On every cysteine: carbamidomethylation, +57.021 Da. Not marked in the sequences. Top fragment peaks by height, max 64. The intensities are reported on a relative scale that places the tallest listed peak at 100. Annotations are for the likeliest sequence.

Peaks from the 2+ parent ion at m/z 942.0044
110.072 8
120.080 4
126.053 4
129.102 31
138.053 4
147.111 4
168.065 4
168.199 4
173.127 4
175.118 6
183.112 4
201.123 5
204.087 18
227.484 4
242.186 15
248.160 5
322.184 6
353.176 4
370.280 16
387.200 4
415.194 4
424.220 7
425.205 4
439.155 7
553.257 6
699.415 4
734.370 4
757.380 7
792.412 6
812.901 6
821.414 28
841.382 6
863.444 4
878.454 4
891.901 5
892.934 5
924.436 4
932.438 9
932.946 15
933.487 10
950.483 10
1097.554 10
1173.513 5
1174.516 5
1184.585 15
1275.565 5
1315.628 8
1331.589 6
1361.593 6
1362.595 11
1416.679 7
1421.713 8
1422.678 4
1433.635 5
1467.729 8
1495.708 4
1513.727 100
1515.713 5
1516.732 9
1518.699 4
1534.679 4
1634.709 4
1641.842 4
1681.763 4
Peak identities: 1513.727 = y15, 821.414 = y16²⁺, 370.280 = b3, 242.186 = b2, 1184.585 = y12, 950.483 = y10, 933.487 = precursor-NH3²⁺, 1097.554 = y11, 1315.628 = y13, 757.380 = y15²⁺, 1416.679 = y14, 812.901 = y16-NH3²⁺, 175.118 = y1, 792.412 = y8, 201.123 = int(SL), 120.080 = immonium F, 863.444 = y9, 1495.708 = y15-H2O, 699.415 = b6, 183.112 = int(SL-H2O), 1641.842 = y16, 173.127 = int(SL-CO)
Best match: KLKPTMSFSATSASSLAR, probability 0.99
Mods: none
Calculated mass: 1881.9982 Da
Precursor mass error: -2.1 ppm
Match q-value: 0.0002

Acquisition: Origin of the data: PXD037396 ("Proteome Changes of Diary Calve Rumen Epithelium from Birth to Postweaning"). The sample was sourced from Bos taurus. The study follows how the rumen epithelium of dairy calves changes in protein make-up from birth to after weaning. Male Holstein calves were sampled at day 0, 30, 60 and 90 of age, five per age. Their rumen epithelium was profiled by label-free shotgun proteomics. Protein digestion was performed with trypsin. The instrument was Q Exactive HF, and the fragmentation method was HCD.